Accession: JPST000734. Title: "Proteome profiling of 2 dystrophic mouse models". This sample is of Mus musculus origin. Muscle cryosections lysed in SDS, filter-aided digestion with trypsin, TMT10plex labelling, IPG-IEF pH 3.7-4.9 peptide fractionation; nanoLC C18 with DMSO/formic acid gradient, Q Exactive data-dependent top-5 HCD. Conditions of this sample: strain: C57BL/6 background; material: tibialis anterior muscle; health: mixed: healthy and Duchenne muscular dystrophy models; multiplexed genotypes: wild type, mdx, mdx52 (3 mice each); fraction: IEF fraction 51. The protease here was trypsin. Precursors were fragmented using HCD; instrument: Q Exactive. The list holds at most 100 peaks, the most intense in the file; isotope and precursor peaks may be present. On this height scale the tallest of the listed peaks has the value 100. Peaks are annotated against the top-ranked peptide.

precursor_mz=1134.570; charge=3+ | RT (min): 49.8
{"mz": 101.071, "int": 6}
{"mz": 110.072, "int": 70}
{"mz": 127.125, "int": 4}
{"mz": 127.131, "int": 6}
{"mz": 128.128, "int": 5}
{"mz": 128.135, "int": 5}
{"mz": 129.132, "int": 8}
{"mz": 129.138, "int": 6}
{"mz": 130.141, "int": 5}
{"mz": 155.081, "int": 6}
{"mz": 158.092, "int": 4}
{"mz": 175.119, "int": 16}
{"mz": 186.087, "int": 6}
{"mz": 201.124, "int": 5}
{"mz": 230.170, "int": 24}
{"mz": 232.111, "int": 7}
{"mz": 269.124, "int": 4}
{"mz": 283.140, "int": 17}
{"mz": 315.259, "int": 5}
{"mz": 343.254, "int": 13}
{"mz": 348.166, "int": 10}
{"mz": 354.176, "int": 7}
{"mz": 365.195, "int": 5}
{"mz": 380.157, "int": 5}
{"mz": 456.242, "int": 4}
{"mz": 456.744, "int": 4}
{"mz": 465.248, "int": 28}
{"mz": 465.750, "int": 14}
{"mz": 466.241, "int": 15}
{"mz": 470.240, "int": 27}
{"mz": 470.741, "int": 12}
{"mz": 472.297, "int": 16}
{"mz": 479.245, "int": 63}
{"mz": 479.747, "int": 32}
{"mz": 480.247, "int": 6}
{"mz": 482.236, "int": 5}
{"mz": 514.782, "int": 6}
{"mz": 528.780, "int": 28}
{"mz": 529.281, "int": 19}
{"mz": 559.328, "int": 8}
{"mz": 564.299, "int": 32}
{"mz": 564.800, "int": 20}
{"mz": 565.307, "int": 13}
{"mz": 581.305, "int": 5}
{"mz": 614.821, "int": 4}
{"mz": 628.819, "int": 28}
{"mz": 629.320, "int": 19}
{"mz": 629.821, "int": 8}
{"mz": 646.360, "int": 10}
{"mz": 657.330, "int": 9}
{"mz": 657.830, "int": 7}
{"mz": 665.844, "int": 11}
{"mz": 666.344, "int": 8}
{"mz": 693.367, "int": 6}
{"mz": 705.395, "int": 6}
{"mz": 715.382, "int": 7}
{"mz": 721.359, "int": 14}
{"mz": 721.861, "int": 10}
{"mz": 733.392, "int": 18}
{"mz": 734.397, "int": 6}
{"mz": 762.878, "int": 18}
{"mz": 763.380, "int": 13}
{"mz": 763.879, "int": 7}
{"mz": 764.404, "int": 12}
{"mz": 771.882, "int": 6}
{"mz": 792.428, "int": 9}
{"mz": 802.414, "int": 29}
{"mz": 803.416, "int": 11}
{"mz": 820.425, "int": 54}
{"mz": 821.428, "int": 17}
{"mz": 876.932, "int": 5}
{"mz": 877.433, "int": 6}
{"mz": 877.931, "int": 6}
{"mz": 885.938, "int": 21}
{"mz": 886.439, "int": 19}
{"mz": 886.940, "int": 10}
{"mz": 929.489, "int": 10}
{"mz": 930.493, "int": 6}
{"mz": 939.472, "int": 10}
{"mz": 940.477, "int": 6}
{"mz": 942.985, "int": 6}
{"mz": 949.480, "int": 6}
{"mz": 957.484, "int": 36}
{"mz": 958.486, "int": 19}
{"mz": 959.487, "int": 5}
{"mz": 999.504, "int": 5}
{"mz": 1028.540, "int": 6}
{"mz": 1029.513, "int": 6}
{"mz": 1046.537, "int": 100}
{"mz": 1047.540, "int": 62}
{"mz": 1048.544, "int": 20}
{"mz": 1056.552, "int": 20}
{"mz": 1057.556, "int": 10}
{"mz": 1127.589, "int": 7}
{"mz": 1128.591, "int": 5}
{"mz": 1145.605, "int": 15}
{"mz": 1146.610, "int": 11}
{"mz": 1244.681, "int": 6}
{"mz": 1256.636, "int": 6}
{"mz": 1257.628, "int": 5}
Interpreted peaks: 175.119 = y1, 365.195 = y2, 466.241 = y3, 693.367 = y5, 764.404 = y6, 949.480 = y8, 1046.537 = y9, 1145.605 = y10, 1244.681 = y11, 343.254 = b1, 472.297 = b2, 559.328 = b3, 646.360 = b4, 733.392 = b5, 820.425 = b6, 957.484 = b7, 479.245 = b7(2+), 1056.552 = b8, 528.780 = b8(2+), 1127.589 = b9, 564.299 = b9(2+), 1256.636 = b10, 628.819 = b10(2+), 657.330 = b11(2+), 721.359 = b12(2+), 771.882 = b13(2+), 885.938 = b15(2+), 999.504 = b17(2+), 158.092 = y1-17, 348.166 = y2-17, 1029.513 = y9-17, 715.382 = b5-18, 802.414 = b6-18, 939.472 = b7-18, 470.240 = b7-18(2+), 762.878 = b13-18(2+), 876.932 = b15-18(2+), 877.433 = b15-17(2+), 315.259 = a1, 705.395 = a5, 792.428 = a6, 929.489 = a7, 155.081 = internal PG, 186.087 = internal GQ, 201.124 = internal VT, 283.140 = internal PGQ, 354.176 = internal PGQA, 456.242 = internal LDLN, 482.236 = internal PGQAQ, 581.305 = internal PGQAQV, 101.071 = imm. Q, 110.072 = imm. H, 230.170 = cleaved tag, 127.125 = reporter, 127.131 = reporter, 128.128 = reporter, 128.135 = reporter, 129.132 = reporter, 129.138 = reporter, 130.141 = reporter, 470.741 = b7-18(2+) isotope, 479.747 = b7(2+) isotope, 480.247 = b7(2+) 2nd isotope, 529.281 = b8(2+) isotope, 564.800 = b9(2+) isotope, 565.307 = b9(2+) 2nd isotope, 629.320 = b10(2+) isotope, 629.821 = b10(2+) 2nd isotope, 657.830 = b11(2+) isotope, 721.861 = b12(2+) isotope, 734.397 = b5 isotope, 763.380 = b13-18(2+) isotope, 763.879 = b13-18(2+) 2nd isotope, 803.416 = b6-18 isotope, 821.428 = b6 isotope, 877.931 = b15-17(2+) isotope, 886.439 = b15(2+) isotope, 886.940 = b15(2+) 2nd isotope, 930.493 = a7 isotope, 940.477 = b7-18 isotope, 958.486 = b7 isotope, 959.487 = b7 2nd isotope, 1047.540 = y9 isotope, 1048.544 = y9 2nd isotope, 1057.556 = b8 isotope, 1128.591 = b9 isotope, 1146.610 = y10 isotope
Candidates, best first:
1. (tmt)-IESSSSHVAEGQTLDLNC(cam)VVPGQAQVTW(kyn)R, very likely
Modified residues: a TMT 6/10/11-plex tag on the N-terminus, carbamidomethylation on C18 and oxidation to kynurenine on W28
Calculated mass: 3400.6884 Da
Intensity explained: 92%
From protein: Basement membrane-specific heparan sulfate proteoglycan core protein (Hspg2, E9PZ16)
Location: 2155-2183
Precursor neutral mass: 3400.688 Da